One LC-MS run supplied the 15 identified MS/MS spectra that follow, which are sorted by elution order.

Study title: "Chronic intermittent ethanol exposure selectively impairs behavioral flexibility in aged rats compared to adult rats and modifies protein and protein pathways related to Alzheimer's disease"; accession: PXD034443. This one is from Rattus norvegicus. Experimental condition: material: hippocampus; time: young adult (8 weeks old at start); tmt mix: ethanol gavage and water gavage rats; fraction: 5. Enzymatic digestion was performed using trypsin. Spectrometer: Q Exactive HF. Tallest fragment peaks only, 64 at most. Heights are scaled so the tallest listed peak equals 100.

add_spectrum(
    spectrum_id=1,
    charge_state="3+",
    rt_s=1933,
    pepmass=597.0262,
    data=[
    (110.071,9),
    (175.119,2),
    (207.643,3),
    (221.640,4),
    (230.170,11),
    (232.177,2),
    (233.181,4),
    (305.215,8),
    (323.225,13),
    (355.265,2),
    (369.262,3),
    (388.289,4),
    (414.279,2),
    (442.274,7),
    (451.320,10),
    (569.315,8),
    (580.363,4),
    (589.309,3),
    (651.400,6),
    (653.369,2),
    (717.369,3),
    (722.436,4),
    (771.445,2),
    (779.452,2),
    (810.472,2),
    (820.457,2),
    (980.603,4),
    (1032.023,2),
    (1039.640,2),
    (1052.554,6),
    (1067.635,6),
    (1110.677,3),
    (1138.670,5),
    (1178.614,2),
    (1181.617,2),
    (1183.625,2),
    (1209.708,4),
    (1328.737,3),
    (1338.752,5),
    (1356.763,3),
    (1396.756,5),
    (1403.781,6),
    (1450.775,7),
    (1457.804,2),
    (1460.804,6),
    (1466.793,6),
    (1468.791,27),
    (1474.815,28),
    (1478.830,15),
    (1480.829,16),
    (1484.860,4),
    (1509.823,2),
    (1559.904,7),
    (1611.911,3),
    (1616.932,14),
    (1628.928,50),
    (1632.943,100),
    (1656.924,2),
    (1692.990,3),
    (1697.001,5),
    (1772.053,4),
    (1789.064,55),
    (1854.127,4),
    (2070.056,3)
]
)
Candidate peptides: {"(+304.21)-K(+304.21)NESAAEK(+304.21)": "90%"}
Precursor mass error: +0.3 ppm
Intensity explained: 23%
Source protein: Solute carrier family 2, facilitated glucose transporter member 5 (Slc2a5, P43427)
Location: 224-231
Neutral mass: 1788.057 Da
Fragment matches: 305.22 [cleaved tag] | 369.26 [b1^2+] | 451.32 [y1] | 580.36 [y2] | 651.40 [y3] | 722.44 [y4] | 980.60 [b3] | 1039.64 [a4] | 1052.55 [y7] | 1067.64 [b4] | 1110.68 [a5] | 1138.67 [b5] | 1209.71 [b6] | 1338.75 [b7] | 1789.06 [precursor]

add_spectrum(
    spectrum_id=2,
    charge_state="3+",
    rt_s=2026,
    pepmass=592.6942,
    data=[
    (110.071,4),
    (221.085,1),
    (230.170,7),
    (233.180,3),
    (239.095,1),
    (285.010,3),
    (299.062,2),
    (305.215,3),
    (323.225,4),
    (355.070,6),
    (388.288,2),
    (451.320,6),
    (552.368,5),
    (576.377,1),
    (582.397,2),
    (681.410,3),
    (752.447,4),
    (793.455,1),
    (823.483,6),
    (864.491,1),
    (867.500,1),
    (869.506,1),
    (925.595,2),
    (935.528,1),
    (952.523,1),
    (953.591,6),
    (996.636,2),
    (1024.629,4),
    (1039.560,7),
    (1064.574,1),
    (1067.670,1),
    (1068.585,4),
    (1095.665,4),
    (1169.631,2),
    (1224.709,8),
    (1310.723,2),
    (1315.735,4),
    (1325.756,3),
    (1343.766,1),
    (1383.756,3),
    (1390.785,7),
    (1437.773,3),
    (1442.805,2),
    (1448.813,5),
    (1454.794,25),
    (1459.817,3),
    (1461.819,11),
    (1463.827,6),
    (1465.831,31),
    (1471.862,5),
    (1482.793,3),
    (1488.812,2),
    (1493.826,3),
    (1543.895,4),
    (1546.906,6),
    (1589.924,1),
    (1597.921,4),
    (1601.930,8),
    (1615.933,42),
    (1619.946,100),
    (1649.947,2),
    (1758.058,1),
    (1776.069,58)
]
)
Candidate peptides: {"(+304.21)-K(+304.21)SEAAETK(+304.21)": "90%"}
Precursor mass error: -0.2 ppm
Intensity explained: 27%
Source protein: MAP7 domain-containing protein 1 (Map7d1, A0A8I5ZM56)
Location: 730-737
Neutral mass: 1775.061 Da
Fragment matches: 305.22 [cleaved tag] | 451.32 [y1] | 552.37 [y2] | 681.41 [y3] | 752.45 [y4] | 823.48 [y5] | 925.60 [a3] | 952.52 [y6] | 953.59 [b3] | 996.64 [a4] | 1024.63 [b4] | 1039.56 [y7] | 1067.67 [a5] | 1095.67 [b5] | 1224.71 [b6] | 1325.76 [b7] | 1776.07 [precursor]

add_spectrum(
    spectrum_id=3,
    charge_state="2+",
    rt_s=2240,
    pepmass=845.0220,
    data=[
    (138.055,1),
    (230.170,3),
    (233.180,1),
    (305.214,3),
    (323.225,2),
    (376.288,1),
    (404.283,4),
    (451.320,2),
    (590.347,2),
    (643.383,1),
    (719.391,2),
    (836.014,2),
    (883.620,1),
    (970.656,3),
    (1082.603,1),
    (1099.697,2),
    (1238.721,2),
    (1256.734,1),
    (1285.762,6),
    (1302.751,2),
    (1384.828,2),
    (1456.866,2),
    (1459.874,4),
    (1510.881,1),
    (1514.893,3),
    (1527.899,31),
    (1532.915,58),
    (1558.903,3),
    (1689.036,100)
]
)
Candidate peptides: {"(+304.21)-VGEESK(+304.21)K(+304.21)": "90%"}
Precursor mass error: +0.3 ppm
Intensity explained: 53%
Source protein: Phosphatidylinositol 5-phosphate 4-kinase type-2 beta (Pip4k2b, O88377)
Location: 252-258
Neutral mass: 1688.029 Da
Fragment matches: 305.21 [cleaved tag] | 376.29 [a1] | 404.28 [b1] | 451.32 [y1] | 590.35 [b3] | 643.38 [y6^2+] | 719.39 [b4] | 836.01 [precursor-H2O^2+] | 883.62 [y2] | 970.66 [y3] | 1099.70 [y4] | 1238.72 [b6] | 1285.76 [y6] | 1689.04 [precursor]

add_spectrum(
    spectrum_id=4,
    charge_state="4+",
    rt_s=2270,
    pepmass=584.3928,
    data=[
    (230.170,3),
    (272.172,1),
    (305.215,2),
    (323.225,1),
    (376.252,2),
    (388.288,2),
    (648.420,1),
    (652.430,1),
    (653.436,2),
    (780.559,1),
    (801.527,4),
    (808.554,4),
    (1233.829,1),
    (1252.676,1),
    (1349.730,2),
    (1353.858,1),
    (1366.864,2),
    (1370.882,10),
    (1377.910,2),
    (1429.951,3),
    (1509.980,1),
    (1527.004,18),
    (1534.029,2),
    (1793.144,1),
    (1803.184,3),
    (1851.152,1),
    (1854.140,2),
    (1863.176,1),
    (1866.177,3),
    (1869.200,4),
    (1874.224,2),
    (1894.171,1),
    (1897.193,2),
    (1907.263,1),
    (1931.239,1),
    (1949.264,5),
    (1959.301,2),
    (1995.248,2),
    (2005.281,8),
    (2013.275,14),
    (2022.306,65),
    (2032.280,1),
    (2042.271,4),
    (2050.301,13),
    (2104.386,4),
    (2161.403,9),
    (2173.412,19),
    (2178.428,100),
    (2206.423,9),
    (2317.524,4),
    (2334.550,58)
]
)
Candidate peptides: {"(+304.21)-AK(+304.21)PPVK(+304.21)PK(+304.21)PR": "90%"}
Precursor mass error: +0.2 ppm
Intensity explained: 24%
Neutral mass: 2333.542 Da
Fragment matches: 272.17 [y2] | 305.22 [cleaved tag] | 376.25 [b1] | 780.56 [a2] | 801.53 [y4] | 808.55 [b2] | 1233.83 [y5] | 1429.95 [y7] | 1509.98 [y8-NH3] | 1527.00 [y8] | 1534.03 [b6] | 1959.30 [y9] | 2334.55 [precursor]

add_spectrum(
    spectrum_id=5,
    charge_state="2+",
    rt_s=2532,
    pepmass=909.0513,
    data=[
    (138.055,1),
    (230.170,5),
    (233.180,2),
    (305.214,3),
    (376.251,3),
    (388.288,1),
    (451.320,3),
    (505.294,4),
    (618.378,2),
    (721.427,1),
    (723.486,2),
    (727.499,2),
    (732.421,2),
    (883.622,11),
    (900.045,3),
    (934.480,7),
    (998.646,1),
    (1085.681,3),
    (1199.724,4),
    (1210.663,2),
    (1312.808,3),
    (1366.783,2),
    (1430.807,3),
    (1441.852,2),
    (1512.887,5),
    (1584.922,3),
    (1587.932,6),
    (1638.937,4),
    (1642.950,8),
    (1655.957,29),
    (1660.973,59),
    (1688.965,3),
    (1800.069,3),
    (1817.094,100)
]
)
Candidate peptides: {"(+304.21)-AELNSDK(+304.21)K(+304.21)": "99%"}
Precursor mass error: +0.2 ppm
Intensity explained: 53%
Source protein: AP-1 complex subunit beta-1 (Ap1b1, P52303)
Location: 20-27
Neutral mass: 1816.088 Da
Fragment matches: 305.21 [cleaved tag] | 376.25 [b1] | 451.32 [y1] | 505.29 [b2] | 618.38 [b3] | 721.43 [y7^2+] | 732.42 [b4] | 883.62 [y2] | 900.05 [precursor-H2O^2+] | 934.48 [b6] | 998.65 [y3] | 1085.68 [y4] | 1199.72 [y5] | 1312.81 [y6] | 1366.78 [b7] | 1441.85 [y7] | 1817.09 [precursor]

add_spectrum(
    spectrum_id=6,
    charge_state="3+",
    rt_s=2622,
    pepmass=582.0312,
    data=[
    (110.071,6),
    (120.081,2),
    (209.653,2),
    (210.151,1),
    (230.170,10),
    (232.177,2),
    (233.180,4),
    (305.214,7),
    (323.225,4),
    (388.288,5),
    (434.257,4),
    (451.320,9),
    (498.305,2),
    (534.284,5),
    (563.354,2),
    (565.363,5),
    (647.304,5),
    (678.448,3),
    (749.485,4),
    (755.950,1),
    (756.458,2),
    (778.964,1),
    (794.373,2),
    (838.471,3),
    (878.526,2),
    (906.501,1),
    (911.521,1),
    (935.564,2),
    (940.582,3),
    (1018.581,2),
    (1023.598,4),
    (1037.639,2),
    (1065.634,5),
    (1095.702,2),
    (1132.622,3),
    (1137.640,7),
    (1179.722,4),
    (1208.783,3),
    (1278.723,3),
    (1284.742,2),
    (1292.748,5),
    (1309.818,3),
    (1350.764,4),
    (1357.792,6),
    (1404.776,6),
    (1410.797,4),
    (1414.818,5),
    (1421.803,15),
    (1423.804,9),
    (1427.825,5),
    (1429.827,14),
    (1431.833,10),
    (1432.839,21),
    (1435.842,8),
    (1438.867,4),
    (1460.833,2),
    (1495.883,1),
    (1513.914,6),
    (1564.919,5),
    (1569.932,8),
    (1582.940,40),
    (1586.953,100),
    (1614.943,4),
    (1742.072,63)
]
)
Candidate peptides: {"(+304.21)-EK(+304.21)EALNK(+304.21)": "90%"}
Precursor mass error: +0.3 ppm
Intensity explained: 8%
Source protein: Inositol polyphosphate 5-phosphatase OCRL (Ocrl, D3ZGS3)
Location: 192-198
Neutral mass: 1743.072 Da
Fragment matches: 305.21 [cleaved tag] | 434.26 [b1] | 451.32 [y1] | 498.31 [b3^2+] | 565.36 [y2] | 678.45 [y3] | 749.49 [y4] | 878.53 [y5] | 1179.72 [b5]

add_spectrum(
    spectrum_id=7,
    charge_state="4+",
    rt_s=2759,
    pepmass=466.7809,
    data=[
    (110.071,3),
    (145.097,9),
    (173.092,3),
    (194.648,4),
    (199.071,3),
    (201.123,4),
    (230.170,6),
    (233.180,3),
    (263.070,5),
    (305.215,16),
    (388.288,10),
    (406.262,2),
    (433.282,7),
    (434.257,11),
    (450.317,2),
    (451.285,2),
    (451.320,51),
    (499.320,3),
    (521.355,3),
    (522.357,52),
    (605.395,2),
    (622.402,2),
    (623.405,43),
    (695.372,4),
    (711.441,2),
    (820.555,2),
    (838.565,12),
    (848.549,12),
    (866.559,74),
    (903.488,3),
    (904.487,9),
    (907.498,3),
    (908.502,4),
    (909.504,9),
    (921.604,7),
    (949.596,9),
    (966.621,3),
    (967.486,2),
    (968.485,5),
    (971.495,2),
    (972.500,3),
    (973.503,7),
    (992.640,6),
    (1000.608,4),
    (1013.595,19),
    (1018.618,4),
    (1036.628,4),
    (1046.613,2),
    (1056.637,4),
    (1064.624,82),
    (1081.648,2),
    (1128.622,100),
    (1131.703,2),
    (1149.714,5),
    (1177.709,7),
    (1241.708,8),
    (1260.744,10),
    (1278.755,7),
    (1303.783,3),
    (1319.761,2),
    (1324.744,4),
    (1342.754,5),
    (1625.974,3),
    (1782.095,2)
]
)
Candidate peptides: {"(+304.21)-EK(+304.21)M(+15.99)DLTAK(+304.21)": "99%"}
Precursor mass error: -0.7 ppm
Intensity explained: 77%
Source protein: Malate dehydrogenase, cytoplasmic (Mdh1, O88989)
Location: 311-318
Neutral mass: 1863.094 Da
Fragment matches: 145.10 [TA-CO internal] | 173.09 [TA internal] | 263.07 [M(+15.99)D internal] | 305.22 [cleaved tag] | 406.26 [a1] | 434.26 [b1] | 451.32 [y1] | 522.36 [y2] | 605.40 [y3-H2O] | 623.41 [y3] | 695.37 [K(+304.21)M(+15.99)D internal] | 838.57 [a2] | 848.55 [b2-H2O] | 866.56 [b2] | 949.60 [b3-CH4SO] | 1013.60 [b3] | 1064.62 [b4-CH4SO] | 1128.62 [b4] | 1177.71 [b5-CH4SO] | 1241.71 [b5] | 1278.76 [b6-CH4SO] | 1324.74 [b6-H2O] | 1342.75 [b6]

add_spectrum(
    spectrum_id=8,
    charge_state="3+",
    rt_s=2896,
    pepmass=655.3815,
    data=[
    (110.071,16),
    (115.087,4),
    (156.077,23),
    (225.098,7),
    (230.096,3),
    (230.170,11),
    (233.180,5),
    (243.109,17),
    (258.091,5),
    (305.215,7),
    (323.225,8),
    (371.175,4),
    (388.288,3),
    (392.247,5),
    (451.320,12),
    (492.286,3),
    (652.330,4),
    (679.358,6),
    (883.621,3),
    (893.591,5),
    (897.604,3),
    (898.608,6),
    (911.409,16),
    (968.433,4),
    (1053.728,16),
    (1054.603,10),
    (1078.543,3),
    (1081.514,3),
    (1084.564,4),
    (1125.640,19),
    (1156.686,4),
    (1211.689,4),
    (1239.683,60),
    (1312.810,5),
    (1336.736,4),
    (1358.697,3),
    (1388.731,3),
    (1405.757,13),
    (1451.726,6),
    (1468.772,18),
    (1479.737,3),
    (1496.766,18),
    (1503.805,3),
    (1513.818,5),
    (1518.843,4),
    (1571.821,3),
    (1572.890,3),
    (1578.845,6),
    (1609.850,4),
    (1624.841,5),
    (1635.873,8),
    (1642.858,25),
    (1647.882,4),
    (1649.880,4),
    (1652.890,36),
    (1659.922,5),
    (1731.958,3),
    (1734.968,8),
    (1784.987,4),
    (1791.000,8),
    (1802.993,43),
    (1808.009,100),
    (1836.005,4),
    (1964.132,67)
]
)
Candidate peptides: {"(+304.21)-SMEGSDGIK(+304.21)K(+304.21)": "90%"}
Precursor mass error: -0.2 ppm
Intensity explained: 21%
Source protein: E3 ubiquitin-protein ligase (Dtx3l, D3Z8X6)
Location: 228-237
Neutral mass: 1963.123 Da
Fragment matches: 305.22 [cleaved tag] | 392.25 [b1] | 451.32 [y1] | 652.33 [b3] | 883.62 [y2] | 911.41 [b6] | 968.43 [b7] | 1053.73 [y4] | 1081.51 [b8] | 1312.81 [y7] | 1513.82 [b9] | 1572.89 [y9] | 1964.13 [precursor]

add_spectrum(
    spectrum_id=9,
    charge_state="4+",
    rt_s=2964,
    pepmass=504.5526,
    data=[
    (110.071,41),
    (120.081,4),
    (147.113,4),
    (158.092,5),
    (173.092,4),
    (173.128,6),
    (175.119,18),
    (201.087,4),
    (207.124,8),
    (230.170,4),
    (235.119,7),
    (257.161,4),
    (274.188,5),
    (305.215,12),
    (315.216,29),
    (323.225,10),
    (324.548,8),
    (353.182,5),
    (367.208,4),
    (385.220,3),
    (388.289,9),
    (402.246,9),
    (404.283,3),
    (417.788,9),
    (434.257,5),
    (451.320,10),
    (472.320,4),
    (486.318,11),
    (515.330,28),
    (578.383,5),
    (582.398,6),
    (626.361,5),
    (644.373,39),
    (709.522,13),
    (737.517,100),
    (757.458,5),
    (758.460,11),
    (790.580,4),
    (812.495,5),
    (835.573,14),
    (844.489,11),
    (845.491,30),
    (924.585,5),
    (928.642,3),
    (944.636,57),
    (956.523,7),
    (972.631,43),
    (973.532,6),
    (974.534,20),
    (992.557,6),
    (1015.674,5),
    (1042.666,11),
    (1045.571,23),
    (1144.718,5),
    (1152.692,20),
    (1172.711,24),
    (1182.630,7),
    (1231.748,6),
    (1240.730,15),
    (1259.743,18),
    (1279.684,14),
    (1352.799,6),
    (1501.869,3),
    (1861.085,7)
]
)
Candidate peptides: {"(+304.21)-K(+304.21)PHAESLELQVR": "99%"}
Precursor mass error: -0.4 ppm
Intensity explained: 46%
Source protein: Extended synaptotagmin-1 (Esyt1, Q9Z1X1)
Location: 844-855
Neutral mass: 2014.181 Da
Fragment matches: 110.07 [immonium H] | 158.09 [y1-NH3] | 173.09 [AE-CO internal] | 175.12 [y1] | 201.09 [AE internal] | 207.12 [PH-CO internal] | 235.12 [PH internal] | 257.16 [y2-NH3] | 274.19 [y2] | 305.22 [cleaved tag] | 324.55 [b3^3+] | 385.22 [y3-NH3] | 402.25 [y3] | 417.79 [b2^2+] | 486.32 [b3^2+] | 515.33 [y4] | 626.36 [y5-H2O] | 644.37 [y5] | 709.52 [a1] | 737.52 [b1] | 757.46 [y6] | 844.49 [y7] | 973.53 [y8] | 1042.67 [b4] | 1240.73 [b6-H2O]

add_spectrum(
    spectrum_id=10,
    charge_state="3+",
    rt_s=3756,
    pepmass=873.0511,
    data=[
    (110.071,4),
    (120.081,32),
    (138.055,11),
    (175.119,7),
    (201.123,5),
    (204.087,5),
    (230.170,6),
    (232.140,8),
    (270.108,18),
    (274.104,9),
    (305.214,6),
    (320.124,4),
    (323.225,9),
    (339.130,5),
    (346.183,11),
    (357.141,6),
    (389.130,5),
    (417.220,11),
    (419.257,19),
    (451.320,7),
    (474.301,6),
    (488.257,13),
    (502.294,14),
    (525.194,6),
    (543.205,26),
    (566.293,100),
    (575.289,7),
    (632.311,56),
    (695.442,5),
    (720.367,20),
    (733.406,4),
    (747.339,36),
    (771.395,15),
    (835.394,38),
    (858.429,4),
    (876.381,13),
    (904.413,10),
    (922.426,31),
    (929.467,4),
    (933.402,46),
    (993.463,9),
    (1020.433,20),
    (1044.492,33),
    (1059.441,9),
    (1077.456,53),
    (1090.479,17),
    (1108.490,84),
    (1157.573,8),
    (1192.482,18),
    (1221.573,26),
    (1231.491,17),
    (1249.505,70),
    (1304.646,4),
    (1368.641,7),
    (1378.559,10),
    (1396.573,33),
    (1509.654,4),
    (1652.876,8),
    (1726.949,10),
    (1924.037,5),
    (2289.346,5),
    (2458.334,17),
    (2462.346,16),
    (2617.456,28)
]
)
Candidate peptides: {"(+304.21)-NM(+15.99)PGDSADLFGDGSGEDGSAANGR": "99%"}
Precursor mass error: -0.2 ppm
Intensity explained: 86%
Source protein: Caytaxin (Atcay, Q1M168)
Location: 129-152
Neutral mass: 2616.131 Da
Fragment matches: 120.08 [immonium F] | 175.12 [y1] | 232.14 [y2] | 270.11 [PGD internal] | 274.10 [DSA internal] | 305.21 [cleaved tag] | 320.12 [FGD internal] | 346.18 [y3] | 357.14 [PGDS internal] | 389.13 [DSAD internal] | 417.22 [y4] | 419.26 [b1] | 488.26 [y5] | 502.29 [b2-CH4SO] | 543.21 [PGDSAD internal] | 566.29 [b2] | 575.29 [y6] | 632.31 [y7] | 720.37 [b4] | 747.34 [y8] | 771.40 [b5-CH4SO] | 835.39 [b5] | 858.43 [b6-CH4SO] | 876.38 [y9] | 904.41 [b6-H2O] | 922.43 [b6] | 929.47 [b7-CH4SO] | 933.40 [y10] | 993.46 [b7] | 1020.43 [y11] | 1044.49 [b8-CH4SO] | 1059.44 [y12-H2O] | 1077.46 [y12] | 1090.48 [b8-H2O] | 1108.49 [b8] | 1157.57 [b9-CH4SO] | 1192.48 [y13] | 1221.57 [b9] | 1231.49 [y14-H2O] | 1249.51 [y14] | 1304.65 [b10-CH4SO] | 1368.64 [b10] | 1378.56 [y15-H2O] | 1396.57 [y15] | 1509.65 [y16]

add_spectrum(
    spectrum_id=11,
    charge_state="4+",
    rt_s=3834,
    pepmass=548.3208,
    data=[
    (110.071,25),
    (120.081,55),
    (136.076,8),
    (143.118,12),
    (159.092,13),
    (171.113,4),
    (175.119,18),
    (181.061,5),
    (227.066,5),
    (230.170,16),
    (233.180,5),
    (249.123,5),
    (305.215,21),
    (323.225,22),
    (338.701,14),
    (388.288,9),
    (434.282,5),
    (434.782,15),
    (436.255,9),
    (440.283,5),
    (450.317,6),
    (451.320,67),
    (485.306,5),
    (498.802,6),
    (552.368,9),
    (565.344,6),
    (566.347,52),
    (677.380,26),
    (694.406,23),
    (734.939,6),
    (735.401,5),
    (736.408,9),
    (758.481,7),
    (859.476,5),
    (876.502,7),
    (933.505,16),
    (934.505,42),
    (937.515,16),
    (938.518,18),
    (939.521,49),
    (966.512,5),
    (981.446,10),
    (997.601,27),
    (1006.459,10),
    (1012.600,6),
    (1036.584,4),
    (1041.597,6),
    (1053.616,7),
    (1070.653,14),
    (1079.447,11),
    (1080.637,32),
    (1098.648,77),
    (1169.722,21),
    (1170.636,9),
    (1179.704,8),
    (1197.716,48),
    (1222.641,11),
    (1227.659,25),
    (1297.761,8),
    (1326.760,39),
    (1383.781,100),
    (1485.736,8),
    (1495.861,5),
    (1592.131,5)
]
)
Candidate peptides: {"(+304.21)-MK(+304.21)ETVEGLQDK(+304.21)": "99%"}
Precursor mass error: -0.3 ppm
Intensity explained: 53%
Source protein: CAP-Gly domain-containing linker protein 2 (Clip2, O55156)
Location: 821-831
Neutral mass: 2189.254 Da
Fragment matches: 143.12 [GL-CO internal] | 171.11 [GL internal] | 305.22 [cleaved tag] | 338.70 [y3-H2O^2+] | 434.78 [b2^2+] | 436.26 [b1] | 451.32 [y1] | 566.35 [y2] | 677.38 [y3-NH3] | 694.41 [y3] | 997.60 [b3] | 1070.65 [a4] | 1080.64 [b4-H2O] | 1098.65 [b4] | 1169.72 [a5] | 1179.70 [b5-H2O] | 1197.72 [b5] | 1326.76 [b6] | 1383.78 [b7]

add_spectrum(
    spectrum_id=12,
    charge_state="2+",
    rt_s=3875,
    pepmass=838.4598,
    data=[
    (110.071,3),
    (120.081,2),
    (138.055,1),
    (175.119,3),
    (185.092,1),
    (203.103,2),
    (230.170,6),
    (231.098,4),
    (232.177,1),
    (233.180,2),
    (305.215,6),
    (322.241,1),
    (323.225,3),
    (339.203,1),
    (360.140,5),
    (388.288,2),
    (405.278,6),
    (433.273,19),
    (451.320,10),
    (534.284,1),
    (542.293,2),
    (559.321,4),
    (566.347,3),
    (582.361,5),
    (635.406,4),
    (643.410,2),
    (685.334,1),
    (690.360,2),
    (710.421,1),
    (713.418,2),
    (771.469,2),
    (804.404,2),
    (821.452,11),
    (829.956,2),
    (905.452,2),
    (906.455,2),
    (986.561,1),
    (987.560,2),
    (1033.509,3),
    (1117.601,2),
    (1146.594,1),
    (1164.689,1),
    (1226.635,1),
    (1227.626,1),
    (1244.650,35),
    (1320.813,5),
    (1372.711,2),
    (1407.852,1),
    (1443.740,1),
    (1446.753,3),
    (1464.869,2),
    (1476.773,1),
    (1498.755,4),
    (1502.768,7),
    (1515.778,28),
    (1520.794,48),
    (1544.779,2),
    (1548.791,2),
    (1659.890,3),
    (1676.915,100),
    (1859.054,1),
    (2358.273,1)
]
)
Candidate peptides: {"(+304.21)-QPLQTNMPSISR": "90%"}
Precursor mass error: +0.2 ppm
Intensity explained: 15%
Source protein: Adenomatous polyposis coli protein (Apc, P70478)
Location: 2215-2226
Neutral mass: 1674.905 Da
Fragment matches: 175.12 [y1] | 305.22 [cleaved tag] | 405.28 [a1] | 433.27 [b1] | 542.29 [y5-NH3] | 559.32 [y5] | 643.41 [b3] | 690.36 [y6] | 771.47 [b4] | 804.40 [y7] | 905.45 [y8] | 906.46 [y8 iso1] | 986.56 [b6] | 1033.51 [y9] | 1117.60 [b7] | 1146.59 [y10]

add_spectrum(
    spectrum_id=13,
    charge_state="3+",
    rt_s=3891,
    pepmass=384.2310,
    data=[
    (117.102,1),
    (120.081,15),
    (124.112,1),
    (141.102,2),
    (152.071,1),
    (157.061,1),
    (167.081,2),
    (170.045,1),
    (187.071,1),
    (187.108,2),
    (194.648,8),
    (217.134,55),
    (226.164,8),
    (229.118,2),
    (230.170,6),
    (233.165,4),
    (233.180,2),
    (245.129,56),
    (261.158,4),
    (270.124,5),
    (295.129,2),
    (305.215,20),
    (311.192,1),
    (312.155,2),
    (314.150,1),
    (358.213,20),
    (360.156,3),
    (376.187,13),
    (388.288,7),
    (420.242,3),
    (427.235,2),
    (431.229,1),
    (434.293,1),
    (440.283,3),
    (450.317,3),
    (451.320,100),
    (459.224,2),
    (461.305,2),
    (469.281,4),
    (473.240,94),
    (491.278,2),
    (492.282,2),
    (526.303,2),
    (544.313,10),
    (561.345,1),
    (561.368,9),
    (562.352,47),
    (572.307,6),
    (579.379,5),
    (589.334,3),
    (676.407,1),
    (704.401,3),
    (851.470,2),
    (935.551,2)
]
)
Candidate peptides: {"(+42.01)-APTLFQK(+304.21)": "85%"}
Precursor mass error: -0.6 ppm
Intensity explained: 40%
Neutral mass: 1149.671 Da
Fragment matches: 120.08 [immonium F] | 226.16 [y1^2+] | 305.22 [cleaved tag] | 312.16 [b3] | 434.29 [y1-NH3] | 451.32 [y1] | 544.31 [a5] | 561.37 [y2-H2O] | 562.35 [y2-NH3] | 572.31 [b5] | 579.38 [y2]

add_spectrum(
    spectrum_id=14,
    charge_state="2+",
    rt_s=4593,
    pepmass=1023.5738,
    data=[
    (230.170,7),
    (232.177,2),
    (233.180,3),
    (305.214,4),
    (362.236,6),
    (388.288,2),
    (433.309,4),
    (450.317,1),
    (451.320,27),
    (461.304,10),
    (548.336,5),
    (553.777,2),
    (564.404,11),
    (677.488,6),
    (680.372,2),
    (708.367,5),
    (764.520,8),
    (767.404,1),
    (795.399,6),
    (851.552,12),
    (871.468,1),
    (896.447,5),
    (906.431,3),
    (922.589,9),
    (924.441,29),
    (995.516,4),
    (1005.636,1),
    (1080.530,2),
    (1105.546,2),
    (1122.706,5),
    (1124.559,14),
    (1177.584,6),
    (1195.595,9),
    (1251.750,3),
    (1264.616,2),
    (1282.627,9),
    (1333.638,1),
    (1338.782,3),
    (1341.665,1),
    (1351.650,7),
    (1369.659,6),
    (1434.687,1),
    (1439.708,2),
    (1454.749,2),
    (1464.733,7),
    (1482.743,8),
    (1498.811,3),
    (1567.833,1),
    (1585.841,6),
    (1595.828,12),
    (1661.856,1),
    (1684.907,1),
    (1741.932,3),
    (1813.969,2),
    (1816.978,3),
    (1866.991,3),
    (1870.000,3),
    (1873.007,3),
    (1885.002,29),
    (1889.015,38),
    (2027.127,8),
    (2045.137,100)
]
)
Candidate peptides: {"(+304.21)-GVSC(+57.02)SEVTASSLIK(+304.21)": "99%"}
Precursor mass error: +0.3 ppm
Intensity explained: 54%
Source protein: Beta-adducin (Add2, Q05764)
Location: 174-187
Neutral mass: 2045.133 Da
Fragment matches: 305.21 [cleaved tag] | 362.24 [b1] | 433.31 [a2] | 451.32 [y1] | 461.30 [b2] | 548.34 [b3] | 564.40 [y2] | 677.49 [y3] | 680.37 [a4] | 708.37 [b4] | 764.52 [y4] | 767.40 [a5] | 795.40 [b5] | 851.55 [y5] | 896.45 [a6] | 906.43 [b6-H2O] | 922.59 [y6] | 924.44 [b6] | 1005.64 [y7-H2O] | 1122.71 [y8] | 1124.56 [b8] | 1177.58 [b9-H2O] | 1195.60 [b9] | 1251.75 [y9] | 1264.62 [b10-H2O] | 1282.63 [b10] | 1338.78 [y10] | 1341.67 [a11] | 1351.65 [b11-H2O] | 1369.66 [b11] | 1454.75 [a12] | 1464.73 [b12-H2O] | 1482.74 [b12] | 1498.81 [y11] | 1567.83 [y12-H2O] | 1585.84 [y12] | 1595.83 [b13] | 1684.91 [y13]

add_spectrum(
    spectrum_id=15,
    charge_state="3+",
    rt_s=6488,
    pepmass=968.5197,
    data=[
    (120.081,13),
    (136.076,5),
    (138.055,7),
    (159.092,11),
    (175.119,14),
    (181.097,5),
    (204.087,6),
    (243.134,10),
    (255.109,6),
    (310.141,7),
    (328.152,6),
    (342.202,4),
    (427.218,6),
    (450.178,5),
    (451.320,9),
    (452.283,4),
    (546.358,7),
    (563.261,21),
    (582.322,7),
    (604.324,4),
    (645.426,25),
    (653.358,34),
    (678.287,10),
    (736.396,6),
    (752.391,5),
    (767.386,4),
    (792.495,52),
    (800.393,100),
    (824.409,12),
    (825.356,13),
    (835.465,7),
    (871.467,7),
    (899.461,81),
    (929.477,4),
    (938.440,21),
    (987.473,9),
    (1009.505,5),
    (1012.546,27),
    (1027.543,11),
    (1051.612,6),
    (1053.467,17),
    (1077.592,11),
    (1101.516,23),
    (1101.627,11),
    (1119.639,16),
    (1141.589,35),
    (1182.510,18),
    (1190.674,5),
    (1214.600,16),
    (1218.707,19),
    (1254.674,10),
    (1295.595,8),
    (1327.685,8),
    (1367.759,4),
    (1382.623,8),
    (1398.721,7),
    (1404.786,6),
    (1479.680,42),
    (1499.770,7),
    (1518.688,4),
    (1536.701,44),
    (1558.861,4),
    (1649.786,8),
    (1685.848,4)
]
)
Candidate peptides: {"(+304.21)-AGLVFPTEVWTALLNYGYVGC(+57.02)IR": "99%"}
Precursor mass error: -0.1 ppm
Intensity explained: 32%
Neutral mass: 2902.537 Da
Fragment matches: 120.08 [immonium F] | 136.08 [immonium Y] | 159.09 [immonium W] | 175.12 [y1] | 310.14 [PTE-H2O internal] | 328.15 [PTE internal] | 427.22 [PTEV internal] | 546.36 [b3] | 604.32 [y5] | 645.43 [b4] | 767.39 [y6] | 792.50 [b5] | 824.41 [y7] | 987.47 [y8] | 1101.52 [y9] | 1101.63 [b8-H2O] | 1119.64 [b8] | 1214.60 [y10] | 1218.71 [b9] | 1327.69 [y11] | 1398.72 [y12] | 1404.79 [b10] | 1499.77 [y13] | 1558.86 [b12-H2O] | 1685.85 [y14]